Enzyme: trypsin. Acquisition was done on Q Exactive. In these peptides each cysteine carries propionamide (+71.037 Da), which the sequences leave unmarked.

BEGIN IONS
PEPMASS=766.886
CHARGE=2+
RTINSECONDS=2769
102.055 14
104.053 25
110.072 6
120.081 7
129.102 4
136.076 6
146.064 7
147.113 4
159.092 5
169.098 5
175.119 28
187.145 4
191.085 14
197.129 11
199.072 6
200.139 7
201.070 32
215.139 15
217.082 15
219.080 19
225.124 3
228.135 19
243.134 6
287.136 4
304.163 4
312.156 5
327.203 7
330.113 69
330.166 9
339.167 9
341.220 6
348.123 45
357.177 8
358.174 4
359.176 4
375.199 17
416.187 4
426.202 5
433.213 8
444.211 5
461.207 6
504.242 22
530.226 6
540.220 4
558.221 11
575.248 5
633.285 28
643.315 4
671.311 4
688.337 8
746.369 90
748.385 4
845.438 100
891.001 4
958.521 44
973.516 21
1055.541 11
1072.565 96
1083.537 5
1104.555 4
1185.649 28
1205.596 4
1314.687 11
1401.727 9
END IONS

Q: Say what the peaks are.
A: y1 +R at 175.119 | y2 +E at 304.163 | y3 +A at 375.199 | y4 +E at 504.242 | y5 +E at 633.285 | y6 +L at 746.369 | y7 +V at 845.438 | y8 +L at 958.521 | y9 +N at 1072.565 | y10 +I at 1185.649 | y11 +E at 1314.687 | y12 +S at 1401.727 | b2 +MS at 219.080 | b3 +E at 348.123 | b4 +I at 461.207 | b5 +N at 575.248 | b6 +L at 688.337 | y2-NH3 at 287.136 | y3-NH3 at 358.174 | y9-NH3 at 1055.541 | b2-H2O at 201.070 | b3-H2O at 330.113 | b5-NH3 at 558.221 | b6-NH3 at 671.311 | a2 at 191.085 | a4 at 433.213 | int. SE-H2O at 199.072 | int. IN-CO at 200.139 | int. EI-CO at 215.139 | int. SE at 217.082 | int. EI-H2O at 225.124 | int. IN at 228.135 | int. EI at 243.134 | int. SEI-H2O at 312.156 | int. NLV at 327.203 | int. SEI at 330.166 | int. EIN-H2O at 339.167 | int. INL at 341.220 | int. EIN at 357.177 | int. SEIN at 444.211 | Imm-E at 102.055 | Imm-M at 104.053

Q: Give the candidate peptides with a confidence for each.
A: MSEINLVLEEAER
How sure: 99%

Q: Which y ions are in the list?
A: y1, y2, y3, y4, y5, y6, y7, y8, y9, y10, y11 and y12.